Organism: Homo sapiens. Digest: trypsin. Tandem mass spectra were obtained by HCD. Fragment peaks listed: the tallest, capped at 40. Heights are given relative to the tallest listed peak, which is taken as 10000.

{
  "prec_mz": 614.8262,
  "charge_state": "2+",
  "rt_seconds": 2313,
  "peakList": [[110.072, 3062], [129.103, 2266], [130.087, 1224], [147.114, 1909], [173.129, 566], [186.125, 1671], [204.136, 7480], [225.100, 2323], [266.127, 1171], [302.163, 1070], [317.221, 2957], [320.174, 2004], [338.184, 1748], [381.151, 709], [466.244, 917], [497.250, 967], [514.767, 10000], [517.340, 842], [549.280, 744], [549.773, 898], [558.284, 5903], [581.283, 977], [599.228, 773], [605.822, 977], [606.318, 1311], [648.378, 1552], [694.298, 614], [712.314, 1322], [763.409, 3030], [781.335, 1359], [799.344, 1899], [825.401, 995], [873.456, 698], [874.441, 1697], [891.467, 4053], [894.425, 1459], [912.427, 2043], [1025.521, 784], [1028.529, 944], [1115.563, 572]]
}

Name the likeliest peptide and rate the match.
ISHQDMSLLGK (prob. 0.99)

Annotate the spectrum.
H immonium: 110.072
y1-H2O: 129.103
y1-NH3: 130.087
y1: 147.114
a2: 173.129
y2-H2O: 186.125
y2: 204.136
int SH: 225.100
int HQ: 266.127
y3: 317.221
b3-H2O: 320.174
b3: 338.184
b4: 466.244
y9^2: 514.767
y5: 517.340
y10-H2O^2: 549.280
y10-NH3^2: 549.773
y10^2: 558.284
p-H2O^2: 605.822
p-NH3^2: 606.318
y6: 648.378
b6-H2O: 694.298
b6: 712.314
y7: 763.409
b7-H2O: 781.335
b7: 799.344
y8-H2O: 873.456
y8-NH3: 874.441
y8: 891.467
b8-H2O: 894.425
b8: 912.427
b9: 1025.521
y9: 1028.529
y10: 1115.563